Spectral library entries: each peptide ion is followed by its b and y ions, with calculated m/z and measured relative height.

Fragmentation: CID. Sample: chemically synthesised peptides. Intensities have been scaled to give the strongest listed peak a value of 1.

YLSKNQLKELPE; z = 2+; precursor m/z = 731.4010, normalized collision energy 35
- mz 245.113 abund 0.48 y_2
- mz 277.155 abund 0.03 b_2
- mz 358.197 abund 0.06 y_3
- mz 364.187 abund 0.01 b_3
- mz 487.240 abund 0.01 y_4
- mz 492.282 abund 0.01 b_4
- mz 549.811 abund 0.03 y_9(2+)
- mz 552.806 abund 0.02 b_9(2+)
- mz 593.327 abund 0.19 y_10(2+)
- mz 606.325 abund 0.03 b_5
- mz 609.348 abund 0.16 b_10(2+)
- mz 615.335 abund 0.08 y_5
- mz 649.869 abund 0.02 y_11(2+)
- mz 657.874 abund 0.11 b_11(2+)
- mz 847.467 abund 0.09 b_7
- mz 856.477 abund 0.02 y_7
- mz 970.520 abund 0.09 y_8
- mz 975.562 abund 0.09 b_8
- mz 1104.605 abund 0.08 b_9
- mz 1185.647 abund 0.06 y_10
- mz 1217.689 abund 1.00 b_10

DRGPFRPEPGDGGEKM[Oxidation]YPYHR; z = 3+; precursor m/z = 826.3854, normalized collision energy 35
- mz 478.241 abund 0.30 b_8(2+)
- mz 555.278 abund 0.45 b_10(2+)
- mz 572.294 abund 0.10 y_4
- mz 573.278 abund 0.05 b_5
- mz 612.791 abund 1.00 b_11(2+)
- mz 627.290 abund 0.05 y_10(2+)
- mz 729.379 abund 0.10 b_6
- mz 734.334 abund 0.15 b_14(2+)
- mz 735.357 abund 0.10 y_5
- mz 761.841 abund 0.15 y_13(2+)
- mz 953.431 abund 0.10 b_17(2+)
- mz 1010.488 abund 0.05 y_7
- mz 1103.510 abund 0.15 y_19(2+)
- mz 1152.019 abund 0.20 b_20(2+)
- mz 1253.573 abund 0.40 y_10
- mz 1522.674 abund 0.05 y_13

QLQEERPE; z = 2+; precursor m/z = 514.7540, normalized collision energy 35
- mz 242.150 abund 0.15 b_2
- mz 245.113 abund 0.51 y_2
- mz 265.632 abund 0.01 y_4(2+)
- mz 370.208 abund 0.07 b_3
- mz 392.701 abund 0.02 b_6(2+)
- mz 394.183 abund 0.27 y_6(2+)
- mz 401.214 abund 1.00 y_3
- mz 441.227 abund 0.09 b_7(2+)
- mz 450.725 abund 0.10 y_7(2+)
- mz 499.251 abund 0.18 b_4
- mz 530.257 abund 0.59 y_4
- mz 628.294 abund 0.03 b_5
- mz 659.299 abund 0.83 y_5
- mz 784.395 abund 0.11 b_6
- mz 787.358 abund 0.34 y_6
- mz 881.448 abund 0.04 b_7

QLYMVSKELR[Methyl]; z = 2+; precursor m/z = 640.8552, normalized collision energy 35
- mz 189.135 abund 0.12 y_1
- mz 242.150 abund 0.14 b_2
- mz 302.219 abund 1.00 y_2
- mz 323.698 abund 0.02 y_5(2+)
- mz 373.232 abund 0.07 y_6(2+)
- mz 405.213 abund 0.40 b_3
- mz 425.728 abund 0.04 b_7(2+)
- mz 431.261 abund 0.22 y_3
- mz 438.752 abund 0.08 y_7(2+)
- mz 490.250 abund 0.03 b_8(2+)
- mz 520.284 abund 0.85 y_8(2+)
- mz 536.254 abund 0.15 b_4
- mz 546.792 abund 0.05 b_9(2+)
- mz 559.356 abund 0.25 y_4
- mz 576.826 abund 0.14 y_9(2+)
- mz 635.322 abund 0.02 b_5
- mz 646.388 abund 0.71 y_5
- mz 722.354 abund 0.04 b_6
- mz 745.457 abund 0.72 y_6
- mz 850.449 abund 0.03 b_7
- mz 876.497 abund 0.63 y_7
- mz 979.492 abund 0.61 b_8
- mz 1039.560 abund 0.89 y_8
- mz 1092.576 abund 0.08 b_9
- mz 1152.645 abund 0.03 y_9

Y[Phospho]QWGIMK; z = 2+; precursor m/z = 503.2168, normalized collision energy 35
- mz 147.113 abund 0.03 y_1
- mz 278.153 abund 0.19 y_2
- mz 372.096 abund 0.55 b_2
- mz 381.702 abund 0.01 y_6(2+)
- mz 391.237 abund 0.05 y_3
- mz 448.259 abund 0.31 y_4
- mz 558.175 abund 0.15 b_3
- mz 615.196 abund 0.03 b_4
- mz 634.338 abund 1.00 y_5
- mz 728.280 abund 0.23 b_5
- mz 762.397 abund 0.02 y_6
- mz 859.321 abund 0.20 b_6

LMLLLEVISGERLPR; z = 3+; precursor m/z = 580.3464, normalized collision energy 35
- mz 245.132 abund 0.09 b_2
- mz 358.216 abund 0.06 b_3
- mz 364.214 abund 0.08 y_6(2+)
- mz 407.730 abund 0.06 y_7(2+)
- mz 464.272 abund 0.05 y_8(2+)
- mz 471.300 abund 0.06 b_4
- mz 513.806 abund 0.06 y_9(2+)
- mz 541.357 abund 0.02 y_4
- mz 634.870 abund 0.19 y_11(2+)
- mz 691.412 abund 0.29 y_12(2+)
- mz 734.434 abund 0.01 b_13(2+)
- mz 747.954 abund 1.00 y_13(2+)
- mz 812.495 abund 0.03 b_7
- mz 813.474 abund 0.08 y_14(2+)
- mz 814.453 abund 0.02 y_7
- mz 1012.611 abund 0.02 b_9

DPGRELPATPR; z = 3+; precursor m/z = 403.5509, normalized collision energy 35
- mz 175.119 abund 0.01 y_1
- mz 213.087 abund 0.02 b_2
- mz 271.158 abund 0.77 y_5(2+)
- mz 272.172 abund 0.04 y_2
- mz 327.700 abund 0.02 y_6(2+)
- mz 334.672 abund 1.00 b_6(2+)
- mz 373.219 abund 0.09 y_3
- mz 383.198 abund 0.19 b_7(2+)
- mz 392.222 abund 0.06 y_7(2+)
- mz 418.717 abund 0.09 b_8(2+)
- mz 426.210 abund 0.02 b_4
- mz 444.257 abund 0.10 y_4
- mz 469.241 abund 0.04 b_9(2+)
- mz 498.783 abund 0.12 y_9(2+)
- mz 541.309 abund 0.56 y_5
- mz 547.309 abund 0.07 y_10(2+)
- mz 555.252 abund 0.03 b_5
- mz 668.336 abund 0.30 b_6

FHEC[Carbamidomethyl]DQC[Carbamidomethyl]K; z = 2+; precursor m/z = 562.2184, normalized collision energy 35
- mz 275.618 abund 0.02 y_4(2+)
- mz 285.135 abund 0.54 b_2
- mz 307.143 abund 0.07 y_2
- mz 409.150 abund 0.06 b_6(2+)
- mz 414.177 abund 0.16 b_3
- mz 420.155 abund 0.10 y_6(2+)
- mz 435.202 abund 0.15 y_3
- mz 488.684 abund 0.51 y_7(2+)
- mz 550.229 abund 0.56 y_4
- mz 574.208 abund 0.05 b_4
- mz 689.235 abund 0.21 b_5
- mz 710.260 abund 0.31 y_5
- mz 817.293 abund 0.06 b_6
- mz 839.302 abund 1.00 y_6
- mz 976.361 abund 0.03 y_7
- mz 977.324 abund 0.05 b_7

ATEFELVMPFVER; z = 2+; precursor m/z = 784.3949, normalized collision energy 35
- mz 304.162 abund 0.04 y_2
- mz 389.699 abund 0.02 y_6(2+)
- mz 403.230 abund 0.02 y_3
- mz 449.203 abund 0.03 b_4
- mz 550.298 abund 0.06 y_4
- mz 560.297 abund 0.05 y_9(2+)
- mz 578.246 abund 0.07 b_5
- mz 633.831 abund 0.01 y_10(2+)
- mz 647.351 abund 1.00 y_5
- mz 691.330 abund 0.33 b_6
- mz 698.352 abund 0.03 y_11(2+)
- mz 748.876 abund 0.02 y_12(2+)
- mz 778.392 abund 0.37 y_6
- mz 790.398 abund 0.05 b_7
- mz 877.460 abund 0.48 y_7
- mz 921.439 abund 0.53 b_8
- mz 990.544 abund 0.19 y_8
- mz 1018.491 abund 0.01 b_9
- mz 1119.587 abund 0.08 y_9
- mz 1165.560 abund 0.02 b_10
- mz 1264.628 abund 0.05 b_11
- mz 1266.655 abund 0.04 y_10
- mz 1393.671 abund 0.02 b_12